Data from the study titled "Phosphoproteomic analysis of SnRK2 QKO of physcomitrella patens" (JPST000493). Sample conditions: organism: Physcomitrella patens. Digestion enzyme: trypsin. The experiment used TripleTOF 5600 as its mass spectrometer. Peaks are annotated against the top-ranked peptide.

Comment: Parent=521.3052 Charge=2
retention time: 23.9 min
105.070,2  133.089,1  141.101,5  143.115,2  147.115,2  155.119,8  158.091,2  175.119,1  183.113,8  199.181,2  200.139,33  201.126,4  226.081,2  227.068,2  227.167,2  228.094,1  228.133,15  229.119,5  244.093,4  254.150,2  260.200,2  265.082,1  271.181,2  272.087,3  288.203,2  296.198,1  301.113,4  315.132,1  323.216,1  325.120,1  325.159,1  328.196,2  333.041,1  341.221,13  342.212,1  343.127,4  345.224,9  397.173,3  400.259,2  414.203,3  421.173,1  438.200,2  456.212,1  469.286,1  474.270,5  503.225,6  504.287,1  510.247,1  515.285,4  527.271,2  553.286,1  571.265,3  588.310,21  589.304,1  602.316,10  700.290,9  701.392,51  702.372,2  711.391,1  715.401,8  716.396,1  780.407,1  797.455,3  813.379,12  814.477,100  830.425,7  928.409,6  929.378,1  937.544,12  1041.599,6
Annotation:
175.119	y1 +R
288.203	y2 +I
345.224	y3 +G
474.270	y4 +E
588.310	y5 +N
701.392	y6 +L
814.477	y7 +L
228.133	b2 +NI
341.221	b3 +L
158.091	y1-NH3
328.196	y3-NH3
797.455	y7-NH3
200.139	a2
1041.599	prec
226.081	NE-H2O internal
244.093	NE internal
301.113	NEG internal
Possible identities:
- NILLNEGIR | secure
Modifications: none; Theoretical neutral mass: 1040.5978 Da; Mass error: -1.9 ppm; Intensity explained: 61%; Bonds covered: 7 of 8; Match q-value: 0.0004; Observed mass: 1040.596 Da; Residues the ladder does not order: N1-I2